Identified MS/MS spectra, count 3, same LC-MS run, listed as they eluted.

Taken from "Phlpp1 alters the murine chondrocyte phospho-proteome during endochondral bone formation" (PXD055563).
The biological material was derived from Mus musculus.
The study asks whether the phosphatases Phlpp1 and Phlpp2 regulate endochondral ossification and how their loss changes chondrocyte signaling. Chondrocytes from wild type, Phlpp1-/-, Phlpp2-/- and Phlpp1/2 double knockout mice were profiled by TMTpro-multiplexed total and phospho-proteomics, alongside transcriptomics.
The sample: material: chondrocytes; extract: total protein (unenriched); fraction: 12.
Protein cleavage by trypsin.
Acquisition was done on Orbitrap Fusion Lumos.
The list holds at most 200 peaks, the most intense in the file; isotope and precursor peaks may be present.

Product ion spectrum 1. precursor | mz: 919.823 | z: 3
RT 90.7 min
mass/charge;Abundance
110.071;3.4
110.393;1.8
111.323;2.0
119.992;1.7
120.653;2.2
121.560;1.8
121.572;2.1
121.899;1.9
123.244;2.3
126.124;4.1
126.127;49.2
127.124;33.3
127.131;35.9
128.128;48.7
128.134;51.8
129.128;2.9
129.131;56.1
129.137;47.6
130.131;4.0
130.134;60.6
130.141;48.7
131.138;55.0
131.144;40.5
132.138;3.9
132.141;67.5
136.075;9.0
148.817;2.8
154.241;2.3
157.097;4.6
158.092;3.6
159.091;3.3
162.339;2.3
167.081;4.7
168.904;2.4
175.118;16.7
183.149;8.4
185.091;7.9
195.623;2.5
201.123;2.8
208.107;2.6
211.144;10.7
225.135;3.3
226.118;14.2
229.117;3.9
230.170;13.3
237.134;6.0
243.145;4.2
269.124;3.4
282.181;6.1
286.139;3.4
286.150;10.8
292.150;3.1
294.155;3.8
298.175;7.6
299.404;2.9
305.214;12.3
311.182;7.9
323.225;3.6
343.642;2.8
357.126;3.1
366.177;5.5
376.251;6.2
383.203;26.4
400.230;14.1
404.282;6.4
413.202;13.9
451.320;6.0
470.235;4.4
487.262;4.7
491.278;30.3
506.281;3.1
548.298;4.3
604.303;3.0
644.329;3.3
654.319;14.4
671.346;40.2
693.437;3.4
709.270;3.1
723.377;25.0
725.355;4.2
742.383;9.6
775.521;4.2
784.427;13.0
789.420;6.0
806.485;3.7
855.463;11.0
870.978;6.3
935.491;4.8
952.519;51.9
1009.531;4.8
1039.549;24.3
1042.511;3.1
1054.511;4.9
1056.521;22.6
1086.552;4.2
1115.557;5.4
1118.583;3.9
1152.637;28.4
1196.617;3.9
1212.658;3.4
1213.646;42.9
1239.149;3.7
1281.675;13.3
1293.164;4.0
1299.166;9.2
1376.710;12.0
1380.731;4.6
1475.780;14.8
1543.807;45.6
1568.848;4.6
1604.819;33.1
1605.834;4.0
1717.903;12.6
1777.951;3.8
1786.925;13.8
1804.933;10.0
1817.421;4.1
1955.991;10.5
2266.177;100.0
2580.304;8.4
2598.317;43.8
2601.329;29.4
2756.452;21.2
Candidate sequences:
* (tmtpro)-ADGPRPSLDYVELSPLAPSSPQR picked at isotope +1 (99%)
Elemental formula: C115[13C]7H195N31[15N]2O39; Theoretical neutral mass: 2755.4465 Da; Share of listed intensity explained: 80%; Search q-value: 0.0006; Residues the ladder does not order: P4-R5, P6-D9, P18-S19, P21-Q22
Fragment ions:
- 126.124: reporter
- 126.127: reporter
- 127.124: reporter
- 127.131: reporter
- 128.128: reporter
- 128.134: reporter
- 129.128: reporter
- 129.131: reporter
- 129.137: reporter
- 130.131: reporter
- 130.134: reporter
- 130.141: reporter
- 131.138: reporter
- 131.144: reporter
- 132.138: reporter
- 132.141: reporter
- 136.075: Imm-Y
- 157.097: internal PS-CO
- 158.092: y1-NH3
- 167.081: internal PS-H2O
- 175.118: y1
- 183.149: internal PL-CO
- 185.091: internal PS
- 201.123: internal SL
- 211.144: internal PL
- 226.118: internal PQ
- 229.117: internal LD
- 282.181: internal PLA
- 286.150: y2-NH3
- 298.175: internal PSL
- 305.214: tag ion
- 311.182: internal GPR
- 376.251: b1
- 383.203: y3-NH3
- 400.230: y3
- 413.202: internal PSLD
- 470.235: y4-NH3
- 487.262: y4
- 491.278: b2
- 548.298: b3
- 654.319: y6-NH3
- 671.346: y6
- 725.355: y7-NH3
- 742.383: y7
- 784.427: b5-NH3
- 855.463: y8
- 935.491: y9-NH3
- 952.519: y9
- 1039.549: y10
- 1152.637: y11
- 1196.617: b9-NH3
- 1213.646: b9
- 1281.675: y12
- 1376.710: b10
- 1475.780: b11
- 1543.807: y14
- 1604.819: b12
- 1605.834: b12 isotope
- 1717.903: b13
- 1786.925: b14-H2O
- 1804.933: b14
- 1955.991: y18
- 2266.177: y21
- 2756.452: precursor

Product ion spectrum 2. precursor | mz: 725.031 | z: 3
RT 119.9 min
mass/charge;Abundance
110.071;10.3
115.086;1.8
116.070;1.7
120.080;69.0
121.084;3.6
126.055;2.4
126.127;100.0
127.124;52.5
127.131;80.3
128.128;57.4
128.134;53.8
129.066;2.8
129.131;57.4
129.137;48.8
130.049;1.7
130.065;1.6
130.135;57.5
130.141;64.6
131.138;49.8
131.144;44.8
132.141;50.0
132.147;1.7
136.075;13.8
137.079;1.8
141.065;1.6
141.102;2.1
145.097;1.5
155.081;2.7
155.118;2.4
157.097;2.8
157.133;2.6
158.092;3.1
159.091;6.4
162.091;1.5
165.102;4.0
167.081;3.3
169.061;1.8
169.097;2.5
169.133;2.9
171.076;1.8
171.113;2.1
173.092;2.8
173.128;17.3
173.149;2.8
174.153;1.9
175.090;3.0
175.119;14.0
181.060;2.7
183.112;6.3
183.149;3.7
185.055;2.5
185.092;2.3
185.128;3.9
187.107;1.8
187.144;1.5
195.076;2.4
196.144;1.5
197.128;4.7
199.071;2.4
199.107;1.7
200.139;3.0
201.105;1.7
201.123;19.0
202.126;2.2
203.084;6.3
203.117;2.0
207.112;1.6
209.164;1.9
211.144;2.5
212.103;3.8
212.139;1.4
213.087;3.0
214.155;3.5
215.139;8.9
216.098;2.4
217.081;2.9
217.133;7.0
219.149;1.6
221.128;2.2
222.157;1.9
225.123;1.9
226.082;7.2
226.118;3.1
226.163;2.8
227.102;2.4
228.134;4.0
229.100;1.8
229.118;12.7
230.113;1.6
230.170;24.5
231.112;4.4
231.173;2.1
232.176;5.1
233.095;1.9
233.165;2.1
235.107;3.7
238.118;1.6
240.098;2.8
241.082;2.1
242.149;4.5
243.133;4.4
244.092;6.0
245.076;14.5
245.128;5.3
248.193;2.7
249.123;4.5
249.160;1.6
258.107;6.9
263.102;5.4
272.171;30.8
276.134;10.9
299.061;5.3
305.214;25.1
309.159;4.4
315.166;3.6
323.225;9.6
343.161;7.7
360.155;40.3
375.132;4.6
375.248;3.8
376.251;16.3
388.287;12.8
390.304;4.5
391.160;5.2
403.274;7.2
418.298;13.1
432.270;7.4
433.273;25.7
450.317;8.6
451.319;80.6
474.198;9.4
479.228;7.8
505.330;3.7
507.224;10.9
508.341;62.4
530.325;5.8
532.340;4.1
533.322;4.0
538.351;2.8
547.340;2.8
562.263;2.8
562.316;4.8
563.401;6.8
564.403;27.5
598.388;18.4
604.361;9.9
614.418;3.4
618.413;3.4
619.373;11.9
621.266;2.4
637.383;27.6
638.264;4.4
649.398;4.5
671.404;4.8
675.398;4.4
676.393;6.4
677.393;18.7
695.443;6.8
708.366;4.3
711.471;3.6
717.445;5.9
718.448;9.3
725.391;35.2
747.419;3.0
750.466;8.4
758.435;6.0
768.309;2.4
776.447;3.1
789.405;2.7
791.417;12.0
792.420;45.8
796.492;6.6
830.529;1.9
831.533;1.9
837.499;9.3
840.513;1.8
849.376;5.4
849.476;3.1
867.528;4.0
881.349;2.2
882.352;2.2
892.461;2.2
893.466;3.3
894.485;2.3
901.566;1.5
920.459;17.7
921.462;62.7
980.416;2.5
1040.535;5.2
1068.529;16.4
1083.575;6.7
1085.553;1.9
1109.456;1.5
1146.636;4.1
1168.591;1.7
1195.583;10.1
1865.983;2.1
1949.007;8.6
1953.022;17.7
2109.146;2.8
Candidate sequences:
* VENPFDFMENISLEGK(tmtpro) (99%)
Elemental formula: C91[13C]7H150N20[15N]2O31S; Theoretical neutral mass: 2172.0734 Da; Share of listed intensity explained: 54%; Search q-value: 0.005; Residues the ladder does not order: V1-E2, P4-F7, N10-I11
Fragment ions:
- 120.080: Imm-F
- 121.084: Imm-F isotope
- 126.127: reporter
- 127.124: reporter
- 127.131: reporter
- 128.128: reporter
- 128.134: reporter
- 129.131: reporter
- 129.137: reporter
- 130.135: reporter
- 130.141: reporter
- 131.138: reporter
- 131.144: reporter
- 132.141: reporter
- 132.147: reporter
- 201.123: a2
- 202.126: a2 isotope
- 226.163: y1^2+
- 229.118: b2
- 305.214: tag ion
- 315.166: a3
- 343.161: b3
- 360.155: internal PFD
- 375.132: internal MEN
- 451.319: y1
- 474.198: internal NPFD
- 507.224: internal PFDF
- 508.341: y2
- 619.373: y3-H2O
- 637.383: y3
- 638.264: internal PFDFM
- 750.466: y4
- 837.499: y5
- 849.376: b7
- 980.416: b8
- 1109.456: b9

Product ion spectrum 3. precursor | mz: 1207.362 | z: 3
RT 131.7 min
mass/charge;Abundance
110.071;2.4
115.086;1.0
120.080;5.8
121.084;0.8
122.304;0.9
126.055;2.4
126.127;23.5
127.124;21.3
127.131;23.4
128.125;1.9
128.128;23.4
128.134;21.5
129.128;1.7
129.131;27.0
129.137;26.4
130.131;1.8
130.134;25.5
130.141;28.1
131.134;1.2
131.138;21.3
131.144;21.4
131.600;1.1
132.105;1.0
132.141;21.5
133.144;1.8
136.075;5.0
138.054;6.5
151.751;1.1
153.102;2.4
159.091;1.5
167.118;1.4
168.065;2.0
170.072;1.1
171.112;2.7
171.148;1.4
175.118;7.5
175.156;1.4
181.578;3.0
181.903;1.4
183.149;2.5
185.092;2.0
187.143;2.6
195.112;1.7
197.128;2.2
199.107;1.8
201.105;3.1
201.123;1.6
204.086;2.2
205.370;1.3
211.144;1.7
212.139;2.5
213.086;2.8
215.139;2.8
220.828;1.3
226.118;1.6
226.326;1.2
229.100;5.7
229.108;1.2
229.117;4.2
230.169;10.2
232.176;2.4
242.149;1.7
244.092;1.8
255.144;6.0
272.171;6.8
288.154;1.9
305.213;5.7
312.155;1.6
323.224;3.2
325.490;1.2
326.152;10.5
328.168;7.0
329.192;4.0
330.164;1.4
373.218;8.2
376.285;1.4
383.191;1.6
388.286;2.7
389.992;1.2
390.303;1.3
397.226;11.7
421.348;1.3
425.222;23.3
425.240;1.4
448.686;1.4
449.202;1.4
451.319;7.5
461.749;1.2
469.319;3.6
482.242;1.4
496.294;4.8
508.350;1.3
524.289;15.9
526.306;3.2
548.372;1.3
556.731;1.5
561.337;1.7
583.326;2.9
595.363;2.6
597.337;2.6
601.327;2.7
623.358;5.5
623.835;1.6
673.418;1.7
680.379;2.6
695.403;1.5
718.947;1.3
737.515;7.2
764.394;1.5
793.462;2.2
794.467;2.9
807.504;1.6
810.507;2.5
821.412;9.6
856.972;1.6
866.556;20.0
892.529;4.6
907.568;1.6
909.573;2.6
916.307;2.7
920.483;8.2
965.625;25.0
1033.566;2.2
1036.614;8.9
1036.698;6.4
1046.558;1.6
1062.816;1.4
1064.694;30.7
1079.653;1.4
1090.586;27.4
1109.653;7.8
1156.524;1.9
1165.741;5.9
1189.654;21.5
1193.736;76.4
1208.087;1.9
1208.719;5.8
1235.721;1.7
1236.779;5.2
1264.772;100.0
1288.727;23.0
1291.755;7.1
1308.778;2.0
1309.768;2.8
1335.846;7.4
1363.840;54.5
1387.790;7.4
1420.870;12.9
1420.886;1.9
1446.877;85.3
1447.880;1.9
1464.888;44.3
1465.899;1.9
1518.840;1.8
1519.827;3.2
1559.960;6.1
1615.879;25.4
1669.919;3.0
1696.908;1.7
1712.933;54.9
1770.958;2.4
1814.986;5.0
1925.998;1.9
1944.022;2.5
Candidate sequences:
* (tmtpro)-K(tmtpro)EVVEAVTIVETPPMVVVGIVGYVETPR picked at isotope +1 (99%)
Elemental formula: C153[13C]14H278N34[15N]4O47S; Theoretical neutral mass: 3618.0603 Da; Share of listed intensity explained: 82%; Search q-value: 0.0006; Residues the ladder does not order: I9-T12, V24-E25
Fragment ions:
- 126.127: reporter
- 127.124: reporter
- 127.131: reporter
- 128.125: reporter
- 128.128: reporter
- 128.134: reporter
- 129.128: reporter
- 129.131: reporter
- 129.137: reporter
- 130.131: reporter
- 130.134: reporter
- 130.141: reporter
- 131.134: reporter
- 131.138: reporter
- 131.144: reporter
- 132.141: reporter
- 133.144: reporter
- 136.075: Imm-Y
- 167.118: internal PP-CO
- 171.112: internal AV
- 175.118: y1
- 187.143: internal TI-CO
- 195.112: internal PP
- 197.128: internal TI-H2O
- 199.107: internal TP
- 201.105: internal PM-CO
- 201.123: internal VT
- 215.139: internal TI
- 229.100: internal PM
- 229.117: internal EV
- 255.144: y2-NH3
- 272.171: y2
- 305.213: tag ion
- 312.155: internal VET-H2O
- 326.152: internal PPM
- 328.168: internal PMV
- 330.164: internal VET
- 373.218: y3
- 425.222: internal PPMV
- 449.202: internal GYVE
- 524.289: internal PPMVV
- 526.306: internal PMVVV
- 583.326: internal PMVVVG
- 601.327: y5
- 623.358: internal PPMVVV
- 673.418: b7-H2O^2+
- 737.515: b1
- 764.394: y6
- 821.412: y7
- 856.972: y16^2+
- 866.556: b2
- 920.483: y8
- 965.625: b3
- 1033.566: y9
- 1036.698: a4
- 1064.694: b4
- 1090.586: y10
- 1165.741: a5
- 1189.654: y11
- 1193.736: b5
- 1236.779: a6
- 1264.772: b6
- 1288.727: y12
- 1335.846: a7
- 1363.840: b7
- 1387.790: y13
- 1446.877: b8-H2O
- 1447.880: b8-H2O isotope
- 1464.888: b8
- 1465.899: b8 isotope
- 1518.840: y14
- 1559.960: b9-H2O
- 1615.879: y15
- 1712.933: y16
- 1925.998: y18-NH3